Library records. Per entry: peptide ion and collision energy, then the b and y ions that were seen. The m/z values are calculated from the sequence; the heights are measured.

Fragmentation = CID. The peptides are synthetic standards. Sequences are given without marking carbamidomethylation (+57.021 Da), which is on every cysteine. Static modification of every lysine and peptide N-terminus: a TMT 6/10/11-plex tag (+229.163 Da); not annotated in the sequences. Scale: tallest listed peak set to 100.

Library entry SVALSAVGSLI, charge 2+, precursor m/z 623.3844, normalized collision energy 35
389.239 17 y4
487.308 33 b3
488.308 67 y5
559.345 50 y6
600.392 100 b4
646.377 17 y7
758.461 67 b6
759.461 33 y8
857.529 67 b7
1001.583 33 b9

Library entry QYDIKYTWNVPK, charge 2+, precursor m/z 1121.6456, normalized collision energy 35
358.229 5 b1
376.276 10 y1
473.328 99 y2
487.287 2 y6²⁺
521.292 5 b2
568.819 3 y7²⁺
572.397 10 y3
635.366 4 b6²⁺
636.319 48 b3
685.890 1 b7²⁺
686.440 10 y4
747.448 4 y8²⁺
749.403 7 b4
803.990 41 y9²⁺
835.951 42 b9²⁺
861.503 7 y10²⁺
872.519 13 y5
885.485 25 b10²⁺
934.011 4 b11²⁺
943.035 14 y11²⁺
973.567 12 y6
1106.661 19 b5
1136.630 15 y7
1269.724 15 b6
1370.772 10 b7
1493.888 8 y8
1556.851 6 b8
1606.972 27 y9
1670.894 34 b9
1721.999 4 y10
1769.963 100 b10
1867.015 1 b11
1885.062 5 y11

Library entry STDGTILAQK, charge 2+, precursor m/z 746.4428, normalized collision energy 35
317.202 6 b1
376.276 16 y1
418.250 6 b2
504.334 16 y2
533.277 100 b3
575.371 27 y3
590.298 4 b4
688.456 26 y4
691.346 15 b5
801.540 11 y5
804.430 20 b6
902.587 4 y6
917.514 22 b7
959.609 94 y7
988.551 15 b8
1074.636 7 y8
1116.610 10 b9
1175.683 7 y9

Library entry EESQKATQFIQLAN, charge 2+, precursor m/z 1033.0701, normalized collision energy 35
359.213 5 b1
445.241 5 y4
488.255 20 b2
575.287 5 b3
616.848 10 b7²⁺
680.877 55 b8²⁺
681.901 25 y10²⁺
703.346 5 b4
745.930 5 y11²⁺
754.411 100 b9²⁺
789.446 10 y12²⁺
934.499 25 y8
1060.604 10 b5
1131.641 10 b6
1360.747 15 b8
1362.794 15 y10
1507.816 5 b9
1620.900 5 b10

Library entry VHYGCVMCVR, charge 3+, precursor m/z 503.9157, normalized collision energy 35
175.119 8 y1
233.652 3 b2²⁺
274.187 4 y2
283.133 2 y4²⁺
315.184 12 b3²⁺
329.239 10 b1
343.695 44 b4²⁺
412.682 12 y6²⁺
423.710 62 b5²⁺
434.218 26 y3
441.193 3 y7²⁺
466.298 100 b2
473.244 34 b6²⁺
522.725 24 y8²⁺
538.765 8 b7²⁺
565.258 74 y4
591.254 4 y9²⁺
618.780 8 b8²⁺
629.361 7 b3
664.327 44 y5
668.314 11 b9²⁺
686.382 13 b4
824.358 24 y6
846.413 3 b5
881.379 23 y7
1044.442 2 y8

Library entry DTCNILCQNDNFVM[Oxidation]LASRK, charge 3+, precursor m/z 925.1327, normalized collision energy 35
655.876 100 y9²⁺
720.318 50 b4
833.402 100 b5
834.440 50 y12²⁺
946.487 100 b6
970.998 50 y14²⁺
1106.517 50 b7
1463.646 100 b10

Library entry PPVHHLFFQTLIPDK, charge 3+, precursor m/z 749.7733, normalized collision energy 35
376.276 14 y1
399.235 2 b5²⁺
455.777 3 b6²⁺
491.303 2 y2
523.344 2 b3
529.311 5 b7²⁺
588.355 66 y3
595.853 1 y8²⁺
602.845 7 b8²⁺
660.403 4 b4
666.874 14 b9²⁺
669.387 1 y9²⁺
701.440 22 y4
717.398 23 b10²⁺
725.929 3 y10²⁺
773.940 34 b11²⁺
794.458 2 y11²⁺
797.462 2 b5
814.524 6 y5
830.482 100 b12²⁺
879.009 4 b13²⁺
912.522 1 y13²⁺
915.571 5 y6
936.522 6 b14²⁺
1043.630 3 y7
1057.615 2 b7
1190.698 1 y8

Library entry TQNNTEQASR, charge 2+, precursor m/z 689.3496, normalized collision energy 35
262.151 4 y2
331.218 19 b1
333.188 7 y3
346.172 2 y6²⁺
459.276 17 b2
460.215 5 y8²⁺
461.247 51 y4
524.244 2 y9²⁺
573.319 24 b3
590.289 27 y5
691.337 1 y6
788.410 29 b5
805.380 19 y7
917.453 100 b6
919.423 38 y8
1045.511 16 b7
1047.481 27 y9
1116.548 23 b8
1203.580 31 b9